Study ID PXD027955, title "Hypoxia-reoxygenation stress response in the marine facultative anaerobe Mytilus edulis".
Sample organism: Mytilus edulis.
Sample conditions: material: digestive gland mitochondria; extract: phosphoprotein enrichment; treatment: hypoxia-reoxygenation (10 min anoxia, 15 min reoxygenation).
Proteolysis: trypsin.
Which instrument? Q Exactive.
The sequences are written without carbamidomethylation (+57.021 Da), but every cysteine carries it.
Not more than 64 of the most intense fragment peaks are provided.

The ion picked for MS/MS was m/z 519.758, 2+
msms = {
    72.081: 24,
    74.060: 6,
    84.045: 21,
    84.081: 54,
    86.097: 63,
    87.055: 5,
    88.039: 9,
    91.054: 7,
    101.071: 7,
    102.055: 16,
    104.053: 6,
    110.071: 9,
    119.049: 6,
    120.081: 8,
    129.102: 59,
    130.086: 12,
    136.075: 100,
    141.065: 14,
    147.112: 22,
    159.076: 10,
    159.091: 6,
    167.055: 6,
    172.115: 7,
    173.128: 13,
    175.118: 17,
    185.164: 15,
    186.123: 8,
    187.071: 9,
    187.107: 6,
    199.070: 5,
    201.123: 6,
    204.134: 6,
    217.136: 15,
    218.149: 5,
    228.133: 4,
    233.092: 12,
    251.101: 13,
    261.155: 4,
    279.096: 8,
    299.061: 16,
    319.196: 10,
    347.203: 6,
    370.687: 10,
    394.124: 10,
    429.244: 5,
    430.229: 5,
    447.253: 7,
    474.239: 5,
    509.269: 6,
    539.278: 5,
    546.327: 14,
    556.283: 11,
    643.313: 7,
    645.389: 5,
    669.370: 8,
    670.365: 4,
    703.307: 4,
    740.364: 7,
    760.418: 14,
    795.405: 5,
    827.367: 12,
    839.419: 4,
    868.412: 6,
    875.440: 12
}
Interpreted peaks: 147.112 (y1) | 218.149 (y2) | 319.196 (y3) | 447.253 (y4) | 546.327 (y5) | 645.389 (y6) | 760.418 (y7) | 875.440 (y8) | 279.096 (b2) | 394.124 (b3) | 129.102 (y1-H2O) | 130.086 (y1-NH3) | 201.123 (y2-NH3) | 429.244 (y4-H2O) | 430.229 (y4-NH3) | 251.101 (a2) | 72.081 (immonium V) | 74.060 (immonium T) | 84.045 (immonium Q-NH3) | 84.081 (immonium K-NH3) | 88.039 (immonium D) | 101.071 (immonium Q) | 136.075 (immonium Y)
Top hit: YDDVVQTAK (0.99)
Modifications: none
Backbone bonds with an ion: 8 of 8
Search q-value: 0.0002
From protein: Methyltransferase FkbM domain-containing protein (MEDL_46342, A0A8S3TIX9)
Protein positions: 1268-1276
Organism: Mytilus edulis
Neutral mass: 1037.501 Da
Order not fixed by the main ion series: none